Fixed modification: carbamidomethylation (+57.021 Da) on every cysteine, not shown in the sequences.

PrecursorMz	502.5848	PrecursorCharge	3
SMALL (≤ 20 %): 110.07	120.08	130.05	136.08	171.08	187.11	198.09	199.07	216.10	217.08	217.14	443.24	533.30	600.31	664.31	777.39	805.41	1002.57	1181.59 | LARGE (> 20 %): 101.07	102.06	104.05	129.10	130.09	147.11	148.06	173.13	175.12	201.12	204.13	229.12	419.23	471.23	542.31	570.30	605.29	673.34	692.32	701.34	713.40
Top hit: RDQAVMISGESGAGK (confidence 0.99)
Formula: C60H104N20O23S
Calculated monoisotopic mass: 1504.7304 Da
Mass error: +1.4 ppm
Backbone bonds with an ion: 8 of 14
Protein: Unconventional myosin-Ic (MYO1C, O00159)
Location: 132-146
Measured neutral mass: 1504.733 Da
Order not shown by the fragments: R1-A4, G9-E10, S11-A13
Peak annotations:
- imm(Q), 101.07
- imm(E), 102.06
- imm(M), 104.05
- y1-18, 129.10
- y1-17, 130.09
- y1, 147.11
- internal-IS-28, 173.13
- y2-17, 187.11
- internal-SGA-18, 198.09
- internal-ES-18, 199.07
- internal-IS, 201.12
- y2, 204.13
- internal-SGA, 216.10
- internal-ES, 217.08
- y5, 419.23
- a4, 443.24
- b4, 471.23
- a5, 542.31
- b5, 570.30
- y7, 605.29
- a6, 673.34
- y8, 692.32
- b6, 701.34
- y9, 805.41

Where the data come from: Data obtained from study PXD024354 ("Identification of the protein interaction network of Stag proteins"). Organism: Homo sapiens. Sample conditions: strain: HCT116 RAD21-mAID-mClover OsTIR1; material: chromatin-bound protein immunoprecipitate. Cleaved with trypsin. Analysis was carried out on Q Exactive. Note that fragments of known charge are reported as if singly charged.